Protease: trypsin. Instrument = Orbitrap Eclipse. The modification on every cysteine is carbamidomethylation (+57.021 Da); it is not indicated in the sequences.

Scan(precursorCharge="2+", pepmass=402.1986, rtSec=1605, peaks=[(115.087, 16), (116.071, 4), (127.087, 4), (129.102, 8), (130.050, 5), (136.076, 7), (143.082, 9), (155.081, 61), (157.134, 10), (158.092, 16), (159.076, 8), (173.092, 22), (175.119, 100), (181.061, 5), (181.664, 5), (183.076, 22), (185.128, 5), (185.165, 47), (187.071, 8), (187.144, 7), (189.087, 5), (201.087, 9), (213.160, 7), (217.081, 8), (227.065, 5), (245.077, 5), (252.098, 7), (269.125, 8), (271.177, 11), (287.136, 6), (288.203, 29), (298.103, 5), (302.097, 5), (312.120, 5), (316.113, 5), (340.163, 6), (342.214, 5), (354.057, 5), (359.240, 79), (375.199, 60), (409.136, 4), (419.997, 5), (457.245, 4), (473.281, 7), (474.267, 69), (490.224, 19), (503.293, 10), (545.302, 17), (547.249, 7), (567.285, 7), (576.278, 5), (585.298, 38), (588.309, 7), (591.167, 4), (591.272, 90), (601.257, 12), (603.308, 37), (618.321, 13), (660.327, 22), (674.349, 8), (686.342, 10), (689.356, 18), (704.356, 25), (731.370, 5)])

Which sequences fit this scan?
1. EAEDALR (confidence 0.99)

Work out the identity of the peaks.
y1+ (175.119) | y3+ (359.240) | y4+ (474.267) | y5-H2O+ (585.298) | y5+ (603.308) | y2+ (288.203) | a2+ (173.092) | b2-H2O+ (183.076) | y1-NH3+ (158.092) | y2-NH3+ (271.177) | int. AL-CO (157.134) | b2+ (201.087) | int. ED-CO (217.081) | int. DA-CO (159.076) | y6+ (674.349) | int. DA (187.071) | int. AL (185.128) | int. ED-H2O (227.065) | y3-NH3+ (342.214) | int. AED (316.113) | int. AED-H2O (298.103) | b3-H2O+ (312.120) | int. ED (245.077) | y4-NH3+ (457.245)

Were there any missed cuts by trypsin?
Missed cleavages: none.

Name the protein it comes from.
Multifunctional 2-oxoglutarate metabolism enzyme (kgd, P9WIS5), residues 792 to 798.